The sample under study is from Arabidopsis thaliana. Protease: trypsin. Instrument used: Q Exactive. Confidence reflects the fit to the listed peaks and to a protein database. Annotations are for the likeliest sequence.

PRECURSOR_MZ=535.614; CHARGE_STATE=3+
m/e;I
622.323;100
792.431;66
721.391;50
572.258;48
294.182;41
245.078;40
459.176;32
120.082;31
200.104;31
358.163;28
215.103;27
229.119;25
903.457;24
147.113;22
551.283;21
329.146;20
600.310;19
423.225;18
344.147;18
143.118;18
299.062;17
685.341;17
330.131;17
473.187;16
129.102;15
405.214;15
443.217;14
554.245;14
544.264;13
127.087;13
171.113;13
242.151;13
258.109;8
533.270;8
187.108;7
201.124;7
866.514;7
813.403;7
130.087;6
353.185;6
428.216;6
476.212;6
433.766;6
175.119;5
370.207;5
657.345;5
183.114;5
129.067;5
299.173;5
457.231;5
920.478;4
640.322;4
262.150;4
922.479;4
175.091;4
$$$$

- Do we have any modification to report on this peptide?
  Negative.

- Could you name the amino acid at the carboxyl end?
  Lysine, written K.

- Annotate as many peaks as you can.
  622.323  y5
792.431  y7
721.391  y6
572.258  b5
294.182  y2
245.078  int(DE)
459.176  int(DVDE)
120.082  Imm-F
200.104  int(QA)
358.163  int(DEL)
215.103  int(DV)
229.119  b2
903.457  y8-NH3
147.113  y1
551.283  y4
329.146  int(AQE)
423.225  y3
344.147  int(VDE)
143.118  int(AV-CO)
685.341  b6
330.131  int(DVD)
129.102  y1-H2O
405.214  y3-H2O
443.217  b4
554.245  b5-H2O
544.264  a5
171.113  int(AV)
242.151  int(LQ)
258.109  int(QE)
533.270  y4-H2O
187.108  int(DV-CO)
201.124  a2
813.403  b7
130.087  y1-NH3
428.216  int(VAQE)
476.212  int(AQEF)
370.207  int(QAVA)
657.345  a6
299.173  int(QAV)
457.231  int(VDEL)
920.478  y8

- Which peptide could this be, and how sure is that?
  IDVDELQAVAQEFK
Match probability: 99%

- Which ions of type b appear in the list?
  b2, b4, b5, b6 and b7.

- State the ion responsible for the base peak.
  At m/z 622.323 the ion is y5, which denotes the last 5 residues (AQEFK), charge 1+.

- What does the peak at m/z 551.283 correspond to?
  m/z 551.283, ion y4, the last 4 residues (QEFK), charge 1+.

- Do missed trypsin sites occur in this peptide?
  No site was missed.